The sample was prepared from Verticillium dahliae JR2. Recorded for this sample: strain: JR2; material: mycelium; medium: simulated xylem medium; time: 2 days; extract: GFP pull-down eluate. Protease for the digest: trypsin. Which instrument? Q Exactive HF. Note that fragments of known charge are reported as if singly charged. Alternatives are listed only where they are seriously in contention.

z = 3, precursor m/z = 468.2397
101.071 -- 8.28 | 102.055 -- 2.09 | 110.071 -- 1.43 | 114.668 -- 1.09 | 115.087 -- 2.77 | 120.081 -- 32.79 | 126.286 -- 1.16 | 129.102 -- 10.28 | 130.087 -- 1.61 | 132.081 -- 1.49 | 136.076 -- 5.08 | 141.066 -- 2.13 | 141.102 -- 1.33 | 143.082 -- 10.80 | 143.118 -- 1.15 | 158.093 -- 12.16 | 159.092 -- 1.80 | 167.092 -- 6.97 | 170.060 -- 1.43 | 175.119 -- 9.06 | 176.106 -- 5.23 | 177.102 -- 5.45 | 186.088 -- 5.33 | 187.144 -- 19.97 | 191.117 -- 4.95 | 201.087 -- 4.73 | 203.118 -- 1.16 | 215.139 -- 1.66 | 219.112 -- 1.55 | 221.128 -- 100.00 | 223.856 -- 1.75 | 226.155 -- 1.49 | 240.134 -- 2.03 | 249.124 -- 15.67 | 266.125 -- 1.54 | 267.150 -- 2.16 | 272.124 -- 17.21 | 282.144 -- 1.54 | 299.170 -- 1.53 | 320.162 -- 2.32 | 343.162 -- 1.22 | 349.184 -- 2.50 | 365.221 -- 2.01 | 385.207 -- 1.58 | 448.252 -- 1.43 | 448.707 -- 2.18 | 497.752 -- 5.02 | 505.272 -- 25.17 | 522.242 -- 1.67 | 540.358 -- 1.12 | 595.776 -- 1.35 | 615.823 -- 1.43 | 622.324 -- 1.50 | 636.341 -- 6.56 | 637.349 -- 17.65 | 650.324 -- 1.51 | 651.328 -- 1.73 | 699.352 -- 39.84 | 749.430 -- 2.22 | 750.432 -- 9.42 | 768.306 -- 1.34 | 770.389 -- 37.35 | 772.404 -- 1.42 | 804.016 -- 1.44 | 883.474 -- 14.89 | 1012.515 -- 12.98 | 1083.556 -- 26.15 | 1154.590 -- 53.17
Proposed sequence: TFAAEIAH[Carbamidomethyl]GVSSR (strong)
Modified residues: carbamidomethylation on H8 | Chemical formula: C60H95N19O20 | Monoisotopic mass: 1401.7001 Da | Mass error: -2.0 ppm | Intensity explained: 75% | Backbone bonds with an ion: 11 of 12 | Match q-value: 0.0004 | Neutral mass: 1401.697 Da | Order taken from the database: none
Peak assignments:
102.055	E immonium
110.071	H immonium
115.087	int. AA-CO
120.081	F immonium
143.082	int. AA
158.093	y1-NH3
175.119	y1
191.117	int. FA-CO
201.087	int. AE
219.112	int. FA
221.128	a2
249.124	b2
266.125	int. AH[Carbamidomethyl]
272.124	int. AAE
320.162	b3
349.184	y3
385.207	int. AAEI
448.252	y4
497.752	y9-H2O 2+
505.272	y5
651.328	y12 2+
699.352	y6
770.389	y7
883.474	y8
1012.515	y9
1083.556	y10
1154.590	y11